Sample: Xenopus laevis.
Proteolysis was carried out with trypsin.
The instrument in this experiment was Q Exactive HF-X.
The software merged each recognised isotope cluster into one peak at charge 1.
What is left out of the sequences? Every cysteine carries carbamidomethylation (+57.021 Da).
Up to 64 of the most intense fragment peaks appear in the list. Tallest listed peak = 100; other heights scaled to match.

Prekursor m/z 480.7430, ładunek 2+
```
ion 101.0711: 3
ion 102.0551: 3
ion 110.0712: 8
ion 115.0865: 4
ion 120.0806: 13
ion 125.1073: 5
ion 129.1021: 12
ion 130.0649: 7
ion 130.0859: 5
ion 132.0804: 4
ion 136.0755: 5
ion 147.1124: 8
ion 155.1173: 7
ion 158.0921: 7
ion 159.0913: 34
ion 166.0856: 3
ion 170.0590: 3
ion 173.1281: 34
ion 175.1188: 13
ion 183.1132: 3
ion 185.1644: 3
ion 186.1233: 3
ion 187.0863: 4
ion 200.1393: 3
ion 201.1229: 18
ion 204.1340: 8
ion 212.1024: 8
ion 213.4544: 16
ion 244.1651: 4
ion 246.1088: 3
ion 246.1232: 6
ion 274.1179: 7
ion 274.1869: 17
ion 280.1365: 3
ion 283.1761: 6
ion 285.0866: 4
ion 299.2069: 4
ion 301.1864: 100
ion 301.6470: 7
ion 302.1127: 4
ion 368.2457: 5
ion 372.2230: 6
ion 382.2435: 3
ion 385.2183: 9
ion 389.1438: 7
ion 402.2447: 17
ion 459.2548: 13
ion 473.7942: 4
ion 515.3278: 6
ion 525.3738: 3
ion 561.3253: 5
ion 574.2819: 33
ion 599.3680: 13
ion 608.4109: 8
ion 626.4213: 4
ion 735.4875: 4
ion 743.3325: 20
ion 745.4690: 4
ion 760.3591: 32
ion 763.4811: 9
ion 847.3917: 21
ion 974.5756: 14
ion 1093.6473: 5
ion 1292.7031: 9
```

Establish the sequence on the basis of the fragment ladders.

The precursor, m/z 480.7430 with charge state 2+, has neutral mass 959.471 Da.

y-ion ladder, read starting at the C-terminus, from H2O plus a proton (19.018):
y1 147.1124: +128.0946 = K
y2 204.1340: +57.0216 = G
y3 301.1864: +97.0524 = P
y4 372.2230: +71.0366 = A
y5 459.2548: +87.0318 = S
y6 574.2819: +115.0271 = D
y7 760.3591: +186.0772 = W
y8 847.3917: +87.0326 = S
Last y ion to whole peptide (MH+): 113.09 = L/I

Peptide matched to the spectrum: LSWDSAPGK, computed mass 959.471 Da. The masses do not tell L from I, so that choice is not read from the ladders.

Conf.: 99%
Ion assignments: 147.1124 y1, 204.1340 y2, 301.1864 y3, 372.2230 y4, 459.2548 y5, 574.2819 y6, 760.3591 y7, 847.3917 y8, 201.1229 b2, 129.1021 y1-H2O, 130.0859 y1-NH3, 186.1233 y2-H2O, 283.1761 y3-H2O, 743.3325 y7-NH3, 183.1132 b2-H2O, 173.1281 a2, 246.1232 int(SW-CO), 274.1179 int(SW), 302.1127 int(WD), 389.1438 int(SWD), 159.0913 imm. W